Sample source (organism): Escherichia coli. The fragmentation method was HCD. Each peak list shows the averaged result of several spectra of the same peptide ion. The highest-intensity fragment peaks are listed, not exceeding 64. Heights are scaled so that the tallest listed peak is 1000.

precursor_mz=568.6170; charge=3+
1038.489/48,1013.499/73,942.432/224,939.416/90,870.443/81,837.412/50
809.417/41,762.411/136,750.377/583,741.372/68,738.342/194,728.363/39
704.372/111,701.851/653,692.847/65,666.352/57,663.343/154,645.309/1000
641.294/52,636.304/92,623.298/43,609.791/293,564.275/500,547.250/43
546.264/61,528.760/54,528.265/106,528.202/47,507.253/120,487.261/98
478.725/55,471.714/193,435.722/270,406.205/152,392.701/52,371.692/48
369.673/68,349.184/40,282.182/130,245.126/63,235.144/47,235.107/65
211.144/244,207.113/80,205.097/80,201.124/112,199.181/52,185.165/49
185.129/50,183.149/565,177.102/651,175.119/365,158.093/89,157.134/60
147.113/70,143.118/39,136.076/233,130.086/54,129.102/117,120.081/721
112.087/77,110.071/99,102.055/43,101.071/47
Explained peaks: 112.087 = imm R-NH3, 120.081 = imm F, 136.076 = imm Y, 157.134 = int(LA-CO), 158.093 = y1-NH3, 175.119 = y1, 177.102 = a2, 183.149 = int(PL-CO), 185.129 = int(LA), 205.097 = b2, 207.113 = int(AY-CO), 211.144 = int(PL), 235.107 = int(AY), 245.126 = y2-NH3, 282.182 = int(PLA), 349.184 = y3, 406.205 = y4, 478.725 = y10 2+, 507.253 = y5, 546.264 = y6-H2O, 547.250 = y6-NH3, 564.275 = y6, 609.791 = y12 2+, 636.304 = y13-H2O 2+, 645.309 = y13 2+, 663.343 = y7, 692.847 = y14-H2O 2+, 701.851 = y14 2+, 741.372 = y15-H2O 2+, 750.377 = y15 2+, 762.411 = y8, 939.416 = y10-NH3, 942.432 = b9, 1038.489 = y11-NH3
Likeliest peptide: GFPLAYVGDVVGTGSSR + a sodium ion in place of a proton (+21.982 Da) (site open) (99%)